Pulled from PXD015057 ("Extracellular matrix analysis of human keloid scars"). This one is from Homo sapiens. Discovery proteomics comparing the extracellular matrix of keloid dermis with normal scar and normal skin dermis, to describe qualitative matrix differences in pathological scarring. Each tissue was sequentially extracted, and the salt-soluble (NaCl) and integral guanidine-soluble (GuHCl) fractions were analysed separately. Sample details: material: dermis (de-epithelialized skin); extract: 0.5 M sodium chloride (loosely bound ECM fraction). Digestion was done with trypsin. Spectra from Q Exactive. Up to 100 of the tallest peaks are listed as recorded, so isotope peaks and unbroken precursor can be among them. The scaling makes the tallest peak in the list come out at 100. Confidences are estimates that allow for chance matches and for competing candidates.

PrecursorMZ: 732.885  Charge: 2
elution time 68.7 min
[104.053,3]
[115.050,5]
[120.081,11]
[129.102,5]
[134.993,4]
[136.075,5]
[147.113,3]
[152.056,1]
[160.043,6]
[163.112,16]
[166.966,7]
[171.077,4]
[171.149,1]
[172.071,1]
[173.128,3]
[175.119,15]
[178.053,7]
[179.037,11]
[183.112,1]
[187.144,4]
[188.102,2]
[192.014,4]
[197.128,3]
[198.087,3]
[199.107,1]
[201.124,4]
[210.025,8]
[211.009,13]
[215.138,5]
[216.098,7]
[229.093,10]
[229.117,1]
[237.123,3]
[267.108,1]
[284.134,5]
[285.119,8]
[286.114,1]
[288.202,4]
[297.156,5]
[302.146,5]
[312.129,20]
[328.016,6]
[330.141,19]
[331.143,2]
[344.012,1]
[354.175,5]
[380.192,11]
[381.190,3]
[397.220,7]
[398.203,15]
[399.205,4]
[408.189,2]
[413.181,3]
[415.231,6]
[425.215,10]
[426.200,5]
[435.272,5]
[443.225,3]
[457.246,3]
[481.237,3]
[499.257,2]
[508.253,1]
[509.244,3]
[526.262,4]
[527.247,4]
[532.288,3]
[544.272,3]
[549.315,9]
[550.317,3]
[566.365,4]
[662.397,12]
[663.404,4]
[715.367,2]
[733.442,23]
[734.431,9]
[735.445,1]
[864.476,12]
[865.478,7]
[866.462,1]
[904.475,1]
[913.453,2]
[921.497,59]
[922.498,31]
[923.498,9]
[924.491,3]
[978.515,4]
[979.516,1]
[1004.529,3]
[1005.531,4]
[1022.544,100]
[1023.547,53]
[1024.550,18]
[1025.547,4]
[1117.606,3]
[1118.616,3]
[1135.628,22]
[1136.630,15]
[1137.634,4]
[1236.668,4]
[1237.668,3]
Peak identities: 175.119 [y1]; 288.202 [y2]; 435.272 [y3]; 549.315 [y4]; 662.397 [y5]; 864.476 [y7]; 921.497 [y8]; 1022.544 [y9]; 1135.628 [y10]; 1236.668 [y11]; 115.050 [b2]; 229.093 [b3]; 330.141 [b4]; 443.225 [b5]; 544.272 [b6]; 532.288 [y4-NH3]; 904.475 [y8-NH3]; 1004.529 [y9-H2O]; 312.129 [b4-H2O]; 425.215 [b5-H2O]; 426.200 [b5-NH3]; 526.262 [b6-H2O]; 527.247 [b6-NH3]; 302.146 [a4]; 415.231 [a5]; 172.071 [internal-GN]; 187.144 [internal-TL-CO]; 188.102 [internal-NT-CO]; 197.128 [internal-TL-H2O]; 198.087 [internal-NT-H2O]; 215.138 [internal-TL]; 216.098 [internal-NT]; 104.053 [imm M]; 120.081 [imm F]; 331.143 [b4 13C]; 550.317 [y4 13C]; 663.404 [y5 13C]; 865.478 [y7 13C]; 922.498 [y8 13C]; 923.498 [y8 13C2]; 1023.547 [y9 13C]; 1024.550 [y9 13C2]; 1025.547 [y9 13C3]; 1136.630 [y10 13C]; 1137.634 [y10 13C2]; 1237.668 [y11 13C]
Call: GGNTLTGMALNFIR (99%)
Formula: C63H105N19O19S
Calculated monoisotopic mass: 1463.7555 Da
Backbone bonds with an ion: 11 of 13
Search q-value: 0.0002
Protein's organism: Homo sapiens
Measured neutral mass: 1463.755 Da
Order not fixed by the main ion series: M8-A9